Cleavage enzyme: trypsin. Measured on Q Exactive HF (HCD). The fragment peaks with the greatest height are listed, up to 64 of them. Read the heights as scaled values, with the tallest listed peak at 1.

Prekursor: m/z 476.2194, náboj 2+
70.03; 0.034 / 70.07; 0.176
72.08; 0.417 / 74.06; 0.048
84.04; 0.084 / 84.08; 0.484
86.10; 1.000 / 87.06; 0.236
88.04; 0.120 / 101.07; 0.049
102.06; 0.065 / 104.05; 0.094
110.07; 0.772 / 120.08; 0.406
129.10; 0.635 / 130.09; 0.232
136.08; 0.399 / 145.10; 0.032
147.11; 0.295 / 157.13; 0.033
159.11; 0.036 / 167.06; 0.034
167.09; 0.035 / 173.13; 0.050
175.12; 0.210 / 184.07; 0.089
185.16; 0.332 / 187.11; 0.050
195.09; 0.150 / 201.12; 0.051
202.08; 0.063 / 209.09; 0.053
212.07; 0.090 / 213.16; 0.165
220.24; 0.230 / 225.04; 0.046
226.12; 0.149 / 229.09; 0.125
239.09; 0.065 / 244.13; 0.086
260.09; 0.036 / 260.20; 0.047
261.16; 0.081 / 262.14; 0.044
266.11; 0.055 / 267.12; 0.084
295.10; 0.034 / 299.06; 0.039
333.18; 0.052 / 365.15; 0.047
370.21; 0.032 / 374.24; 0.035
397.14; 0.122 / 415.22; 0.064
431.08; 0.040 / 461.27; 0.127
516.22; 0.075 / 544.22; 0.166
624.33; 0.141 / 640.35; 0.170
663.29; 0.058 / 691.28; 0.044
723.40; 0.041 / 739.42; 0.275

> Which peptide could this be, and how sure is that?
* HGSDFFNK: 99%

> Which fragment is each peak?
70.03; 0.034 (n/a) / 70.07; 0.176 (n/a)
72.08; 0.417 (n/a) / 74.06; 0.048 (n/a)
84.04; 0.084 (n/a) / 84.08; 0.484 (imm. K-NH3)
86.10; 1.000 (n/a) / 87.06; 0.236 (imm. N)
88.04; 0.120 (imm. D) / 101.07; 0.049 (n/a)
102.06; 0.065 (n/a) / 104.05; 0.094 (n/a)
110.07; 0.772 (imm. H) / 120.08; 0.406 (imm. F)
129.10; 0.635 (y1-H2O) / 130.09; 0.232 (y1-NH3)
136.08; 0.399 (n/a) / 145.10; 0.032 (n/a)
147.11; 0.295 (y1) / 157.13; 0.033 (n/a)
159.11; 0.036 (n/a) / 167.06; 0.034 (n/a)
167.09; 0.035 (a2) / 173.13; 0.050 (n/a)
175.12; 0.210 (n/a) / 184.07; 0.089 (n/a)
185.16; 0.332 (n/a) / 187.11; 0.050 (n/a)
195.09; 0.150 (b2) / 201.12; 0.051 (n/a)
202.08; 0.063 (n/a) / 209.09; 0.053 (n/a)
212.07; 0.090 (n/a) / 213.16; 0.165 (n/a)
220.24; 0.230 (n/a) / 225.04; 0.046 (n/a)
226.12; 0.149 (n/a) / 229.09; 0.125 (n/a)
239.09; 0.065 (n/a) / 244.13; 0.086 (y2-NH3)
260.09; 0.036 (internal GSD) / 260.20; 0.047 (n/a)
261.16; 0.081 (y2) / 262.14; 0.044 (n/a)
266.11; 0.055 (n/a) / 267.12; 0.084 (n/a)
295.10; 0.034 (n/a) / 299.06; 0.039 (n/a)
333.18; 0.052 (n/a) / 365.15; 0.047 (n/a)
370.21; 0.032 (n/a) / 374.24; 0.035 (n/a)
397.14; 0.122 (b4) / 415.22; 0.064 (n/a)
431.08; 0.040 (n/a) / 461.27; 0.127 (n/a)
516.22; 0.075 (a5) / 544.22; 0.166 (b5)
624.33; 0.141 (n/a) / 640.35; 0.170 (n/a)
663.29; 0.058 (a6) / 691.28; 0.044 (b6)
723.40; 0.041 (n/a) / 739.42; 0.275 (n/a)

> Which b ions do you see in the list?
b2, b4, b5 and b6.